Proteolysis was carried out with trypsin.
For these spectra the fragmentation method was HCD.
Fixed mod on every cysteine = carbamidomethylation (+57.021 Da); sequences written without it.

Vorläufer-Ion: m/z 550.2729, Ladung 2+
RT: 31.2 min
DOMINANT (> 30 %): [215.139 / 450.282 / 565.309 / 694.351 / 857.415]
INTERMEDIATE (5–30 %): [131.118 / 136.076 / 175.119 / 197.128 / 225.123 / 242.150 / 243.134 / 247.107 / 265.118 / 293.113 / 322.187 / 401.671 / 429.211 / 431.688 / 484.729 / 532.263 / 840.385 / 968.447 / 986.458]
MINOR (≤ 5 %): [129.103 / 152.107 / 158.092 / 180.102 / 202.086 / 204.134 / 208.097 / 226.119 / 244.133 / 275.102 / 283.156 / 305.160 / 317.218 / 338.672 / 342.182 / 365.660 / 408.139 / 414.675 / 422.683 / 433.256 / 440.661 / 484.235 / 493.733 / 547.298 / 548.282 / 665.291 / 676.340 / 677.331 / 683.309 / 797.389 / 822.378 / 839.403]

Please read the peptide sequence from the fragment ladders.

Converting the precursor at m/z 550.2729 (2+) to neutral mass gives 1098.531 Da.

y ions: C-terminus first, starting mass water plus a proton (19.018):
y1 175.119: +156.101 = R
y2 322.187: +147.068 = F
y3 450.282: +128.095 = K
y4 565.309: +115.027 = D
y5 694.351: +129.042 = E
y6 857.415: +163.064 = Y
y7 986.458: +129.043 = maybe E
Step from the final y ion to the whole peptide (MH+): 113.08 = L/I

That gives L[gap 129.043]YEDKFR; these steps do not settle the rest. L stands for leucine or isoleucine, which have the same mass.

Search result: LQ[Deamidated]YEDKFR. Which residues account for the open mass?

Q[Deamidated] accounts for the 129.043 gap (calc. 129.043).
Whole peptide: calculated 1098.535 Da, measured 1098.531.

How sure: near certain
Assigned peaks: y6 at 857.415, y3 at 450.282, y4 at 565.309, a2 at 215.139, y5 at 694.351, b2 at 243.134, y6^2 at 429.211, immonium Y at 136.076, y7-H2O^2 at 484.729, y1 at 175.119, y7 at 986.458, y2 at 322.187, int. Q[Deamidated]Y-CO at 265.118, b2-H2O at 225.123, y7-H2O at 968.447, int. Q[Deamidated]Y at 293.113, y6-NH3 at 840.385, y5-H2O at 676.340, y5-H2O^2 at 338.672, y4-NH3 at 548.282, y7^2 at 493.733, y6-H2O at 839.403, int. YED at 408.139, y5-NH3 at 677.331, y4^2 at 283.156, y3-NH3 at 433.256, y1-NH3 at 158.092, y2-NH3 at 305.160, y4-H2O at 547.298